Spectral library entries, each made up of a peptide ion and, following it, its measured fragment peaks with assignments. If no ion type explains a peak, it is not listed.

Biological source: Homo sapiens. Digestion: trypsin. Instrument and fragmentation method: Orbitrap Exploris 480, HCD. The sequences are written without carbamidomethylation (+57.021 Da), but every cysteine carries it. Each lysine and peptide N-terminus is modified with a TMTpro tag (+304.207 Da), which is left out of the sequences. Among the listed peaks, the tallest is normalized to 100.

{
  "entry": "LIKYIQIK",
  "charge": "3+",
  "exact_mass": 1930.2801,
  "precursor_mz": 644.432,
  "mz": [136.075, 305.214, 390.303, 418.298, 451.319, 482.345, 531.382, 563.876, 564.405, 620.419, 675.438, 684.449, 692.461, 700.959, 740.992, 757.499, 805.546, 968.609, 1126.745],
  "h": [31, 73, 26, 84, 100, 14, 47, 37, 42, 30, 12, 24, 47, 24, 8, 29, 40, 30, 8],
  "ion": ["immonium Y", "whole tag", "a(1)", "b(1)", "y(1)", "b(3)++", "b(2)", "b(4)++", "y(2)", "b(5)++", "y(3)-NH3", "b(6)++", "y(3)", "y(6)++", "b(7)++", "y(7)++", "y(4)", "y(5)", "b(4)"]
}
Reliability: 99%